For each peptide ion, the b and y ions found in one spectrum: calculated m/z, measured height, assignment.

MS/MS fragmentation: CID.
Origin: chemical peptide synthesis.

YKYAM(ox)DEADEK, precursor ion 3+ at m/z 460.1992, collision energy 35
552.221 100% "b9++", 276.155 73% "y2", 544.216 55% "y9++",
608.264 52% "y10++", 706.289 43% "y6", 427.166 39% "y7++",
394.668 33% "b6++", 292.166 27% "b2", 337.154 24% "b5++",
591.262 20% "y5", 391.182 19% "y3", 526.266 11% "b4",
673.301 11% "b5", 494.708 8% "b8++", 788.328 7% "b6",
353.648 6% "y6++", 147.113 4% "y1", 853.324 4% "y7",
616.742 3% "b10++", 917.371 3% "b7", 263.637 2% "b4++",
296.135 2% "y5++", 455.229 2% "b3", 462.219 2% "y4",
231.613 1% "y4++", 988.408 1% "b8"

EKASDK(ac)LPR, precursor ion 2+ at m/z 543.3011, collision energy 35
828.457 100% "y7", 555.361 84% "y4", 757.420 48% "y6",
531.241 44% "b5", 272.172 34% "y2", 478.780 24% "y8++",
670.388 19% "y5", 385.256 15% "y3", 329.182 13% "b3",
814.430 8% "b7", 258.145 6% "b2", 414.732 3% "y7++",
416.214 3% "b4", 175.119 2% "y1", 701.346 2% "b6"

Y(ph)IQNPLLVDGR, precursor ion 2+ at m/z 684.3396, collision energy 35
769.457 100% "y7", 1021.512 76% "b8", 347.167 68% "y3",
883.500 59% "y8", 446.236 55% "y4", 599.223 48% "b4",
922.443 36% "b7", 559.320 23% "y5", 357.121 19% "b2",
485.180 19% "b3", 232.140 18% "y2", 1011.558 18% "y9",
809.359 13% "b6", 1136.539 13% "b9", 506.283 12% "y9++",
672.404 8% "y6", 562.825 3% "y10++", 696.275 3% "b5",
1193.560 3% "b10", 1124.642 1% "y10"

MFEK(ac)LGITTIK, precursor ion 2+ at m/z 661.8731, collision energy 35
632.398 100% "y6", 745.482 58% "y7", 462.292 48% "y4",
1044.630 46% "y9", 691.348 39% "b5", 578.264 29% "b4",
861.454 29% "b7", 915.587 28% "y8", 596.353 26% "y10++",
431.231 25% "b7++", 522.819 22% "y9++", 575.376 13% "y5",
361.245 12% "y3", 748.370 12% "b6", 962.502 12% "b8",
1176.633 12% "b10", 279.116 10% "b2", 588.820 7% "b10++",
1063.549 7% "b9", 260.197 6% "y2", 288.192 6% "y5++",
408.159 6% "b3", 532.278 5% "b9++", 1191.698 5% "y10",
458.297 4% "y8++", 374.689 3% "b6++", 346.178 2% "b5++",
373.245 2% "y7++"

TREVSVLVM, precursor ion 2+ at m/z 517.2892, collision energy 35
442.764 100% "b8++", 785.452 36% "b7", 884.520 31% "b8",
393.229 19% "b7++", 249.127 11% "y2", 672.367 11% "b6",
486.267 6% "b4", 362.211 5% "y3", 150.058 4% "y1",
461.279 2% "y4", 548.311 1% "y5", 573.299 1% "b5"

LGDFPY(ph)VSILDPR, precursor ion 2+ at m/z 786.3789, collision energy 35
1139.550 100% "y9", 1300.586 94% "b11", 272.172 67% "y2",
570.278 54% "y9++", 700.399 36% "y6", 643.813 34% "y10++",
729.837 33% "y12++", 701.326 24% "y11++", 1185.559 15% "b10",
872.359 14% "b7", 613.367 13% "y5", 433.208 12% "b4",
286.140 10% "b3", 773.291 10% "b6", 1072.475 9% "b9",
500.283 7% "y4", 799.467 7% "y7", 1042.497 6% "y8",
387.199 5% "y3", 1286.618 5% "y10", 959.391 4% "b8",
400.237 2% "y7++", 530.261 2% "b5", 1401.645 1% "y11"

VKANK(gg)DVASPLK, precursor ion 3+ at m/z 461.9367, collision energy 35
515.319 100% "y5", 435.246 81% "b7++", 444.282 35% "y4",
385.711 30% "b6++", 578.820 23% "y10++", 328.198 21% "b5++",
614.387 19% "y6", 729.414 16% "y7", 228.171 15% "b2",
357.250 12% "y3", 642.867 12% "y11++", 619.349 11% "b11++",
413.251 9% "b4", 470.764 7% "b8++", 307.697 6% "y6++",
486.280 6% "y8++", 770.416 6% "b6", 222.644 5% "y4++",
514.280 4% "b9++", 543.301 4% "y9++", 655.389 4% "b5",
147.113 3% "y1", 299.208 2% "b3", 365.211 2% "y7++",
562.807 2% "b10++", 258.163 1% "y5++", 260.197 1% "y2",
869.484 1% "b7"

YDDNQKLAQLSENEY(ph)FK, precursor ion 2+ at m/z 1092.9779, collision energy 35
1308.551 100% "y10", 996.371 98% "y7", 953.933 94% "y15++",
1421.635 61% "y11", 896.419 59% "y14++", 1189.585 42% "b10",
1076.501 37% "b9", 948.442 35% "b8", 780.296 34% "y5",
1109.455 33% "y8", 877.405 32% "b7", 1011.446 27% "y16++",
537.211 21% "y3", 764.321 20% "b6", 1549.730 19% "y12",
946.391 17% "b15++", 1276.617 16% "b11", 1405.659 15% "b12",
775.369 14% "y12++", 1648.745 14% "b14", 636.226 12% "b5",
909.339 11% "y6", 538.754 9% "b9++", 508.167 8% "b4",
619.260 8% "y9++", 1519.702 7% "b13", 1891.775 7% "b15",
666.253 6% "y4", 1019.925 6% "b16++", 839.398 5% "y13++",
703.333 4% "b12++", 824.876 4% "b14++", 555.231 3% "y8++",
711.321 2% "y11++", 394.124 1% "b3", 595.296 1% "b10++"

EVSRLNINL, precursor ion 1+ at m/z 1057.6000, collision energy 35
926.505 100% "b8", 928.557 97% "y8", 829.489 30% "y7",
812.462 24% "b7", 472.251 21% "b4", 699.378 18% "b6",
742.457 11% "y6", 585.336 6% "b5", 473.272 3% "y4",
586.356 2% "y5"

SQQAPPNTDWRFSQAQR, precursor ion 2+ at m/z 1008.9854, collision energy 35
1078.554 100% "y8", 801.892 35% "y13++", 939.417 16% "b9",
736.374 10% "y6", 539.781 7% "y8++", 837.411 7% "y14++",
892.475 7% "y7", 965.469 5% "y16++", 1842.852 5% "b16",
415.194 3% "b4", 589.305 3% "y5", 714.836 3% "b12++",
921.930 3% "b16++", 1281.597 3% "b11", 1428.666 3% "b12",
374.215 2% "y3", 512.246 2% "b5", 824.390 2% "b8",
901.440 2% "y15++", 1193.581 2% "y9", 1602.777 2% "y13",
1714.793 2% "b15", 344.156 1% "b3", 502.273 1% "y4",
597.294 1% "y9++", 723.342 1% "b7", 753.366 1% "y12++",
1505.724 1% "y12"

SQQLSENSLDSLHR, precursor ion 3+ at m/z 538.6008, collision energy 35
699.852 100% "y12++", 635.823 41% "y11++", 579.281 27% "y10++",
216.098 11% "b2", 627.321 5% "y5", 344.156 4% "b3",
457.241 4% "b4", 512.294 4% "y4", 312.178 2% "y2",
471.244 2% "y8++"

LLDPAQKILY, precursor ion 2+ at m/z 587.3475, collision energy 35
496.811 100% "b9++", 879.530 90% "b8", 992.614 56% "b9",
832.493 51% "y7", 295.165 41% "y2", 947.520 34% "y8",
474.263 33% "y8++", 440.269 32% "b8++", 342.202 28% "b3",
182.081 18% "y1", 227.175 13% "b2", 638.351 12% "b6",
766.446 10% "b7", 416.750 8% "y7++", 536.344 8% "y4",
439.255 3% "b4", 510.292 3% "b5", 530.805 3% "y9++",
664.403 3% "y5", 383.727 2% "b7++", 735.440 2% "y6",
408.249 1% "y3"